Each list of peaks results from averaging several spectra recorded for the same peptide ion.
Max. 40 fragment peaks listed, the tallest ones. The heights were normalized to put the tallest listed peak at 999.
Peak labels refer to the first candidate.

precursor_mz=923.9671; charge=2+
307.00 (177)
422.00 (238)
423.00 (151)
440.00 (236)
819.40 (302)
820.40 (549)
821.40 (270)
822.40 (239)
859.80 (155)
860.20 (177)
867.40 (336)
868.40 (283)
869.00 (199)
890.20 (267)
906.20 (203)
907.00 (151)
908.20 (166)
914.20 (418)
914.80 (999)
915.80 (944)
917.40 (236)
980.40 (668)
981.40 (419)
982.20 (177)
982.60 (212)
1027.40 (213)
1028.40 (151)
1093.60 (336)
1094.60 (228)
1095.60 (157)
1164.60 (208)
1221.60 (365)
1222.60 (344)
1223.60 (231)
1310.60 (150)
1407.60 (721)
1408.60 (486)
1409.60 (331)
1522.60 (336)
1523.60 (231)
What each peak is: y7+ at 820.40; y8+ at 980.40; y9+ at 1093.60; y10+ at 1164.60; y11+ at 1221.60; y12+ at 1407.60; y13+ at 1522.60; y15++ at 860.20; b8+ at 867.40; b9+ at 1027.40; b12+ at 1310.60; precursor-H2O++ at 914.80; y7+ iso1 at 821.40; y8+ iso1 at 981.40; b9+ iso1 at 1028.40; y9+ iso1 at 1094.60; y11+ iso1 at 1222.60; y12+ iso1 at 1408.60; y13+ iso1 at 1523.60
Peptide candidates:
- KPVDWGAIC[Carbamidomethyl]PSVQSFR	99%
Share of listed intensity explained: 57%
Bonds covered: 9 of 15

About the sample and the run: Species: Danio rerio. Method used for fragmentation: CID. Fragment masses are of low resolution, good to about 0.5 m/z.